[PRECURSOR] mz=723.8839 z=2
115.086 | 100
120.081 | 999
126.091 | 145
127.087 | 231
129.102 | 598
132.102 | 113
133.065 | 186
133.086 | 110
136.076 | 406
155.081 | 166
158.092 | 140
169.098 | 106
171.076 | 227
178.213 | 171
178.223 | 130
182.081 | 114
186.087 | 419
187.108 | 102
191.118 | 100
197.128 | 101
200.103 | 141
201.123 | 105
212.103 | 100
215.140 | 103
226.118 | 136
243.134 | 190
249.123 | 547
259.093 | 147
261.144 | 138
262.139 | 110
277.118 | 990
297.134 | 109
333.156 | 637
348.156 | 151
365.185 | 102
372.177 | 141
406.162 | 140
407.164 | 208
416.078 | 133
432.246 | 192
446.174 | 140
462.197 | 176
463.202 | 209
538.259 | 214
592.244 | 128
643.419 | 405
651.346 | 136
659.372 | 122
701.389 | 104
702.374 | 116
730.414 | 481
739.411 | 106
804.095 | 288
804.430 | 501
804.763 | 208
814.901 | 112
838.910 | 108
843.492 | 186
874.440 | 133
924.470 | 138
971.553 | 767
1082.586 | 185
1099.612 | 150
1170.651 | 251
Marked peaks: y2 +DK at 262.139; y4 +AV at 432.246; y6 +NI at 659.372; y7 +A at 730.414; y8 +L at 843.492; y10 +GA at 971.553; y11 +Q at 1099.612; y12 +A at 1170.651; b2 +FE at 277.118; b3 +A at 348.156; y1-H2O at 129.102; y11-NH3 at 1082.586; a2 at 249.123; immonium F at 120.081
Matches:
#1 FEAQGALANIAVDK 99%
Elemental formula: C64H103N17O21
Share of listed intensity explained: 39%
Bonds covered: 8 of 13
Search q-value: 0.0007
Source protein: HLA class II histocompatibility antigen, DR alpha chain (HLA-DRA, P01903)
Location: 79-92
Taxon: Homo sapiens
Measured neutral mass: 1445.753 Da
Residues whose order the peaks leave open: F1-E2, G5-A6, N9-I10, A11-V12, D13-K14

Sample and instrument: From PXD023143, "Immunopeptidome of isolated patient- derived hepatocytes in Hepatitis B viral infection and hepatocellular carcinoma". Source species: Homo sapiens. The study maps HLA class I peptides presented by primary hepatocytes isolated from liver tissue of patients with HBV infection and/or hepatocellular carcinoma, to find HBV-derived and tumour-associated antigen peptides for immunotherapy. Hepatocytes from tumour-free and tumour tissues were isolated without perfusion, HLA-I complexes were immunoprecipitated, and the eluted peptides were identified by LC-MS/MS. Experimental condition: extract: HLA-I bound peptides (immunoprecipitation). Digestion protocol: none (no protease). Peptides were fragmented with HCD and the spectra were recorded on Orbitrap Fusion Lumos.